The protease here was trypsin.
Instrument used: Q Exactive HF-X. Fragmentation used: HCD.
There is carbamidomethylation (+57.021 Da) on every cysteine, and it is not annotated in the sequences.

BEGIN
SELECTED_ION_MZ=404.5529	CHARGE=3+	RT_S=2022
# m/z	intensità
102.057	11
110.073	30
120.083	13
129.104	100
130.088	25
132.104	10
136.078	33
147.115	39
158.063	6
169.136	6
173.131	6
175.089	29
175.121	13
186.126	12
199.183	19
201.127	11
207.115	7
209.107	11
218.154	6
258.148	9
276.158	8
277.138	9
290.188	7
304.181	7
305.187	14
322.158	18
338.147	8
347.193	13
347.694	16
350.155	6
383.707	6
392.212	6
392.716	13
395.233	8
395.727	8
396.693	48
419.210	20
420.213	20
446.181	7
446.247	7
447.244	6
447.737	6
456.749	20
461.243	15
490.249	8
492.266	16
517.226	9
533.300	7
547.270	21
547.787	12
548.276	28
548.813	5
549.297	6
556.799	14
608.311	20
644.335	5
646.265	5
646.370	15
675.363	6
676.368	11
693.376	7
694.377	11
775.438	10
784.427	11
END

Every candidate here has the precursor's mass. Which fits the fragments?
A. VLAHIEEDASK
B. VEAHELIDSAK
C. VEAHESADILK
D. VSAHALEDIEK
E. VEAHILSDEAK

B (VEAHELIDSAK).

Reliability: very high
Peak labels:
- y1 +K, 147.115
- y2 +A, 218.154
- y3 +S, 305.187
- y4 +D, 420.213
- y5 +I, 533.300
- y7 +EL, 775.438
- y8^2 +H, 456.749
- y9^2 +A, 492.266
- y10^2 +E, 556.799
- y1-H2O, 129.104
- y1-NH3, 130.088
- y5-H2O^2, 258.148
- y8-H2O^2, 447.737
- y10-H2O^2, 547.787
- y10-NH3^2, 548.276
- b4-H2O, 419.210
- a2, 201.127
- E immonium, 102.057
- H immonium, 110.073